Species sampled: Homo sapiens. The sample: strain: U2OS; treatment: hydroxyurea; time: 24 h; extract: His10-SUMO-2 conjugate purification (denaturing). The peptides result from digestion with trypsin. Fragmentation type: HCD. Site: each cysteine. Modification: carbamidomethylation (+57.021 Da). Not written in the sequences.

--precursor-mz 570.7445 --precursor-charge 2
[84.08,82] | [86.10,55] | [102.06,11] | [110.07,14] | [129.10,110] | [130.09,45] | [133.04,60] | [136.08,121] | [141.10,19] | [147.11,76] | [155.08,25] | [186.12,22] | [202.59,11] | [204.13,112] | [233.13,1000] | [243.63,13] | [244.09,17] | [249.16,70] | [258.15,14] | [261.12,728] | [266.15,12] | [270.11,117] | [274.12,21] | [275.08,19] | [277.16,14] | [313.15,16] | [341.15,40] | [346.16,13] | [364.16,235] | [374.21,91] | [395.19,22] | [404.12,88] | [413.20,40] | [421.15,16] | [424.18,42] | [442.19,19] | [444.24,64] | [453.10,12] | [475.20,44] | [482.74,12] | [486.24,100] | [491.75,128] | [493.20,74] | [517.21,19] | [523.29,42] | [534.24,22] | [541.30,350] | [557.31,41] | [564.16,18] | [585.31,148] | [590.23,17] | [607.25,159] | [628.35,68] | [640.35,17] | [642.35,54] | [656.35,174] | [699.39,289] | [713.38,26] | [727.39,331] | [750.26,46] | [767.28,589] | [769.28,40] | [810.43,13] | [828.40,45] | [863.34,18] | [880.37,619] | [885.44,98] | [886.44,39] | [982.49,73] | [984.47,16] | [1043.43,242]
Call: PYICNECGK, 0.80 or PYLCNECGK, 0.15
The I/L forms fit the peaks equally well.
Interpreted peaks under the best match: 84.08: K-NH3 immonium, 86.10: L/I immonium, 102.06: E immonium, 129.10: y1-H2O, 130.09: y1-NH3, 133.04: C(cam) immonium, 136.08: Y immonium, 147.11: y1, 186.12: y2-H2O, 204.13: y2, 233.13: a2, 244.09: int. NE, 249.16: int. YI-CO, 261.12: b2, 274.12: int. IC, 275.08: int. CN, 277.16: int. YI, 364.16: y3, 374.21: b3, 404.12: int. CNE, 475.20: y4-H2O, 493.20: y4, 517.21: int. ICNE, 534.24: b4, 564.16: int. CNEC, 590.23: y5-NH3, 607.25: y5, 750.26: y6-NH3, 767.28: y6, 863.34: y7-NH3, 880.37: y7, 1043.43: y8